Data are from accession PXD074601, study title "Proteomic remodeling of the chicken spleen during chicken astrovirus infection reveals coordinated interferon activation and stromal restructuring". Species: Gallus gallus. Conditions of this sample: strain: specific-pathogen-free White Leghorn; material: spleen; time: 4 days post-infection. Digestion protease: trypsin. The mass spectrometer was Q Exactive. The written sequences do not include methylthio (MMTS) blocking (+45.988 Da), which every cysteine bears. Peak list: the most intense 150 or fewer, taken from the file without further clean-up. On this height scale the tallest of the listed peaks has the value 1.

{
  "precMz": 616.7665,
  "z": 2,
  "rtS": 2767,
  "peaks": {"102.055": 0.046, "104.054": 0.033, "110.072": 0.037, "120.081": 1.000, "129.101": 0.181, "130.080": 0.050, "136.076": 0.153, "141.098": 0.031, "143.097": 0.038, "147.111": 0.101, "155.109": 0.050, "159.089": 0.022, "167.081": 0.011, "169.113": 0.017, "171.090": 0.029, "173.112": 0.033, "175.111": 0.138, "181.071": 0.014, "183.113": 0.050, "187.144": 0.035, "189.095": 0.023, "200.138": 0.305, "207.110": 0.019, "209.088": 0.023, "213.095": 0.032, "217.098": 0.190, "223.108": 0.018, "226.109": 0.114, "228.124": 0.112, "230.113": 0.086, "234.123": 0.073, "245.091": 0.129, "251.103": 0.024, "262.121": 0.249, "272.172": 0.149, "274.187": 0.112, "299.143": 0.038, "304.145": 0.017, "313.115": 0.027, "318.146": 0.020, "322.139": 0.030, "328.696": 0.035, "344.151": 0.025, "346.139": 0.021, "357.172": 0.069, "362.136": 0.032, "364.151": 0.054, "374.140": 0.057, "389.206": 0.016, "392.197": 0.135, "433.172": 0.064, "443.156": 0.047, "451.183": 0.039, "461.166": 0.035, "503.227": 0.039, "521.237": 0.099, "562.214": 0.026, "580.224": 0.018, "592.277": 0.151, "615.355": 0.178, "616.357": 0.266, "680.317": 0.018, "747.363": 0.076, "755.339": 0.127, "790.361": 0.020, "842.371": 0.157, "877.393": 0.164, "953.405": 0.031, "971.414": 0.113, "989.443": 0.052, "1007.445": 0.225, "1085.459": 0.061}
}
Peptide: FNESYAEMNK - 99%
Modified residues: none; Chemical formula: C53H77N13O19S; Calculated monoisotopic mass: 1231.5179 Da; Share of listed intensity explained: 49%; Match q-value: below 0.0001; Order not fixed by the main ion series: M8-N9
Annotation: y1+ (147.111), y3+ (392.197), y4+ (521.237), y5+ (592.277), y6+ (755.339), y7+ (842.371), y8+ (971.414), y9+ (1085.459), b2+ (262.121), y1-H2O+ (129.101), y4-H2O+ (503.227), y8-H2O+ (953.405), b2-NH3+ (245.091), b4-NH3+ (461.166), a2+ (234.123), internal-SY-CO (223.108), internal-SY (251.103), internal-SYA (322.139), internal-YAE-H2O (346.139), internal-YAE (364.151), internal-ESYA (451.183), E immonium (102.055), M immonium (104.054), F immonium (120.081), Y immonium (136.076)